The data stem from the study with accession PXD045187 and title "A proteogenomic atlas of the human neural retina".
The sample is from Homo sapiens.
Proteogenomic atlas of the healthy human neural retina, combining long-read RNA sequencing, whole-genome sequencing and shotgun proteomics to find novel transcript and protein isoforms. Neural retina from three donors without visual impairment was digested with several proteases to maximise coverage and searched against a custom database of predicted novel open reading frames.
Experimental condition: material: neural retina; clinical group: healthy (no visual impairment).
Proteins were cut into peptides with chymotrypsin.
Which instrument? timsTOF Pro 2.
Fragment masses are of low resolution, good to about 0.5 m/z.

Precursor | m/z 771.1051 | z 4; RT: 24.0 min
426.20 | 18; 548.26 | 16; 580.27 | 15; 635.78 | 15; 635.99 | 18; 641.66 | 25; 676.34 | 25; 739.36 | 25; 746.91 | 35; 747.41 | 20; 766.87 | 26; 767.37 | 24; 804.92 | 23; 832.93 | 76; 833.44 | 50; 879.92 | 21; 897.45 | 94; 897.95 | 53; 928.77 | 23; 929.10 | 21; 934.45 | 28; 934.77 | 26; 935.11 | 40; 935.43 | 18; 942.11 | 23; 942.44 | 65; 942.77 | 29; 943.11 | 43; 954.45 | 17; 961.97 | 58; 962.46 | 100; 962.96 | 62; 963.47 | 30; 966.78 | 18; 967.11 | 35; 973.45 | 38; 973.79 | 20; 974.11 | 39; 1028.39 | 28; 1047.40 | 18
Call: EQWEKDDDIEEGDLPEHKRPSAPVDF (confidence 0.90)
Modified residues: none
Molecular formula: C134H197N35O49
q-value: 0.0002
Neutral mass: 3080.391 Da
What each peak is:
m/z 426.20: b3-H2O
m/z 548.26: y5
m/z 580.27: b9(2+)
m/z 746.91: y13(2+)
m/z 766.87: precursor-H2O(4+)
m/z 832.93: y15(2+)
m/z 897.45: y16(2+)
m/z 934.77: b24(3+)
m/z 942.44: y24(3+)
m/z 962.46: y17(2+)
m/z 1028.39: b8-H2O